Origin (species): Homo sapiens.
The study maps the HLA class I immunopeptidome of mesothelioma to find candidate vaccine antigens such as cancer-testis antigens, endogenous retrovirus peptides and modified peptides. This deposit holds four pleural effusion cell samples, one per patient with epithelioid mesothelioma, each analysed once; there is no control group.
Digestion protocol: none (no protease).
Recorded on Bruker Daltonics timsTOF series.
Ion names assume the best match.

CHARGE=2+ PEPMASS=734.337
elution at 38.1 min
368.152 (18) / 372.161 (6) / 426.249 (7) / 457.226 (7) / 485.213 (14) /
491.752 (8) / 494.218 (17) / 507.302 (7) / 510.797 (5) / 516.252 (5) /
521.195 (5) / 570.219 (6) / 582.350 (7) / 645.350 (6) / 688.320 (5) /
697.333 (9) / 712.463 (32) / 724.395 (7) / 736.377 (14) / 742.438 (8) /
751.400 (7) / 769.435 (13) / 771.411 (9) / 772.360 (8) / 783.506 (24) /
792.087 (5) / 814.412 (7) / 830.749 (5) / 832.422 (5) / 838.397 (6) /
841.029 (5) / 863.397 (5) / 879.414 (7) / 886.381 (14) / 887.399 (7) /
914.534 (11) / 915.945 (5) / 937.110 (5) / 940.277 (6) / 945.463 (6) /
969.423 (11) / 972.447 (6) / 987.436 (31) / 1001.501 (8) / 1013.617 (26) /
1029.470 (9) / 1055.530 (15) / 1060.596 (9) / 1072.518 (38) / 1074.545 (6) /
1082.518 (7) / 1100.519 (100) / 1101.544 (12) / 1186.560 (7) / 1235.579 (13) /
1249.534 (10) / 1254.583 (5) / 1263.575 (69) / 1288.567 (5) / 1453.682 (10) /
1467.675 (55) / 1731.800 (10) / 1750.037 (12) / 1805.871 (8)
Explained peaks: 368.15: y2; 372.16: b3; 886.38: b7; 987.44: b8; 494.22: b8^2; 1100.52: b9; 1263.58: b10; 969.42: b8-H2O; 485.21: b8-H2O^2; 1082.52: b9-H2O; 1072.52: a9; 1235.58: a10; 1467.68: prec; 457.23: int. YHR; 887.40: b7+i
ID: AYHRGWDTLYW
How sure: very strong, 99%
Elemental formula: C71H90N18O17; Monoisotopic mass: 1466.6731 Da; Share of listed intensity explained: 49%; Bond coverage: 5 of 10; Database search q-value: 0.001; Measured neutral mass: 1466.659 Da